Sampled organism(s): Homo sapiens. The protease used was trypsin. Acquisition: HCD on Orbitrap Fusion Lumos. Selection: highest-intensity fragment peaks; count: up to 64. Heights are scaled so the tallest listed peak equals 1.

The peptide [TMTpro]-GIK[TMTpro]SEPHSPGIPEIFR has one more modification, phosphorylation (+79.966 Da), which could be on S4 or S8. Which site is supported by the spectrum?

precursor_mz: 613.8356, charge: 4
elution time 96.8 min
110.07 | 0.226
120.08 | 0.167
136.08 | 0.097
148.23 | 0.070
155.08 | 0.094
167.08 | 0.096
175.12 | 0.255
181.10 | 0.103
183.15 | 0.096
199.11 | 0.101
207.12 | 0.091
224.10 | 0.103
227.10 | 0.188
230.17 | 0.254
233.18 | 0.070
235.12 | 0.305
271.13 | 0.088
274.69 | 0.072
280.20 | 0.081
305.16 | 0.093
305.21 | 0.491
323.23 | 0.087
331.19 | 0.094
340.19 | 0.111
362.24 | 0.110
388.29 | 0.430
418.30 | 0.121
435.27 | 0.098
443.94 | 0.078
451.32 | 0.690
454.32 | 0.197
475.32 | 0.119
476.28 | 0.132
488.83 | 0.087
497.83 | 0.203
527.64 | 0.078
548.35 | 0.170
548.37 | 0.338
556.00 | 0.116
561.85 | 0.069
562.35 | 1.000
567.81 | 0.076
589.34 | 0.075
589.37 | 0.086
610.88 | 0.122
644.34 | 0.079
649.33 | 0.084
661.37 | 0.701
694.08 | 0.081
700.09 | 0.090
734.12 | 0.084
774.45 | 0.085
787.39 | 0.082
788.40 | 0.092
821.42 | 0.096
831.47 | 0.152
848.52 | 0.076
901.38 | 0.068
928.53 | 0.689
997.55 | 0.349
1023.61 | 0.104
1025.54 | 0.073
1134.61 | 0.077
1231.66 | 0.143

The observation of b4^2 at 497.83, b5^2 at 562.35 and b6^2 at 610.88 is consistent with S8 and inconsistent with S4. site: S8 | peptide: [TMTpro]-GIK[TMTpro]SEPHS[Phospho]PGIPEIFR.

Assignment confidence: 99%
Peak identities: 175.12 = y1 +R, 435.27 = y3 +IF, 661.37 = y5 +PE, 331.19 = y5^2, 774.45 = y6 +I, 831.47 = y7 +G, 928.53 = y8 +P, 362.24 = b1 +[TMTpro]-G, 475.32 = b2 +I, 454.32 = b3^2 +K[TMTpro], 497.83 = b4^2 +S, 562.35 = b5^2 +E, 610.88 = b6^2 +P, 305.16 = y2-NH3, 644.34 = y5-NH3, 997.55 = y9-H3PO4, 1134.61 = y10-H3PO4, 567.81 = y10-H3PO4^2, 1231.66 = y11-H3PO4, 488.83 = b4-H2O^2, 589.34 = p-H3PO4^4, 155.08 = int. PG, 199.11 = int. EP-CO, 207.12 = int. PH-CO, 227.10 = int. EP, 235.12 = int. PH, 340.19 = int. IPE, 110.07 = immonium H, 120.08 = immonium F, 305.21 = tag ion